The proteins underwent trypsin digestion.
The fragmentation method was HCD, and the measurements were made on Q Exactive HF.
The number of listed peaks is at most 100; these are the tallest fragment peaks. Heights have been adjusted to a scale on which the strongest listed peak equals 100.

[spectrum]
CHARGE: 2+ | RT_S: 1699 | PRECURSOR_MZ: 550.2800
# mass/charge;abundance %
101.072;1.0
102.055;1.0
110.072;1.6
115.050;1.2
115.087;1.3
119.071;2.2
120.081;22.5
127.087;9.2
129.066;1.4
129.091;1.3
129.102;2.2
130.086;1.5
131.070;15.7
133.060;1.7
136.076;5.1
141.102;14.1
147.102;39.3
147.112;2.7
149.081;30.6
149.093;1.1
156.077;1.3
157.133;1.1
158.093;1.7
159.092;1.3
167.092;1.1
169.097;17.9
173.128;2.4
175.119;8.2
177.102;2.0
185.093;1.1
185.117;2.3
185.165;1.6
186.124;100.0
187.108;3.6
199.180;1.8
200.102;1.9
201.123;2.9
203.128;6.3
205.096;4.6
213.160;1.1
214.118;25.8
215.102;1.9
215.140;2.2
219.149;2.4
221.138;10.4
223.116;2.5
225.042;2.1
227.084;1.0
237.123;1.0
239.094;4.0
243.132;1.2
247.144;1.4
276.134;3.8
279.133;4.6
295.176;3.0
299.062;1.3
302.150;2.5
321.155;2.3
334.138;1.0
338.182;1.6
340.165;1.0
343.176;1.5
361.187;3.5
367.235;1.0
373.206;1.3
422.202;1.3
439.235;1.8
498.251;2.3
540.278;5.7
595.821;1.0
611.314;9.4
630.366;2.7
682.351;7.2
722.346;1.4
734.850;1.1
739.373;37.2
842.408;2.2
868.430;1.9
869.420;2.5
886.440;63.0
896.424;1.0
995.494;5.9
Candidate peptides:
* NVFGAATTYR (99%)
Chemical formula: C49H74N14O15
Mass error: -0.3 ppm
Intensity explained: 58%
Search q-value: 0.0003
Fragment matches:
mz,ion
186.124,a_2
886.440,y_8
739.373,y_7
214.118,b_2
120.081,F immonium
611.314,y_5
175.119,y_1
682.351,y_6
540.278,y_4
136.076,Y immonium
205.096,internal FG
276.134,internal FGA
361.187,b_3
869.420,y_8-NH3
219.149,internal VF-CO
321.155,y_2-NH3
177.102,internal FG-CO
200.102,internal GAA
868.430,y_8-H2O
158.093,y_1-NH3
338.182,y_2
343.176,b_3-H2O
722.346,y_7-NH3
247.144,internal VF
129.066,internal GA
422.202,y_3-NH3
101.072,internal GA-CO